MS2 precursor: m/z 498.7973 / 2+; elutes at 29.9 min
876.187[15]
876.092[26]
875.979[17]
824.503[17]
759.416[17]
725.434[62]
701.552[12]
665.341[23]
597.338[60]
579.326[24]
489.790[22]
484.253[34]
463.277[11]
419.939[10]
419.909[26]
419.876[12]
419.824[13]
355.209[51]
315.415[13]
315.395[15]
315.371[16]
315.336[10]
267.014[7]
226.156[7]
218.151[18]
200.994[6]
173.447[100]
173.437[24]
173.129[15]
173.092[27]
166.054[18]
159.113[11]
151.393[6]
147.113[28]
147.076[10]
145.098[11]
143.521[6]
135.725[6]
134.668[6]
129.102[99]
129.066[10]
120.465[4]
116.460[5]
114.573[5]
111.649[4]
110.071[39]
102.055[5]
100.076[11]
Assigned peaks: 147.113 y1, 218.151 y2, 355.209 y3, 484.253 y4, 597.338 y5, 725.434 y6, 824.503 y7, 463.277 y8^2+, 173.092 b2, 129.102 y1-H2O, 579.326 y5-H2O, 145.098 a2, 489.790 parent-H2O^2+, 102.055 imm. E, 110.071 imm. H
Interpretation: ATVKLEHAK 99%
PTMs: none | Calculated monoisotopic mass: 995.5764 Da | Precursor error: +3.7 ppm | Matched intensity: 51% | Bonds covered: 8 of 8 | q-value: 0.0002 | Protein match: Dolichyl-diphosphooligosaccharide--protein glycosyltransferase subunit 2 (RPN2, P04844) | Position in protein: 303-311 | Species: Homo sapiens | Observed mass: 995.580 Da | Order not fixed by the main ion series: none

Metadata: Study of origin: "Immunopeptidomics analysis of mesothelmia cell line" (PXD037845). Sample from Homo sapiens. No protease digestion was performed before the peptides were measured. Acquired on Orbitrap Fusion.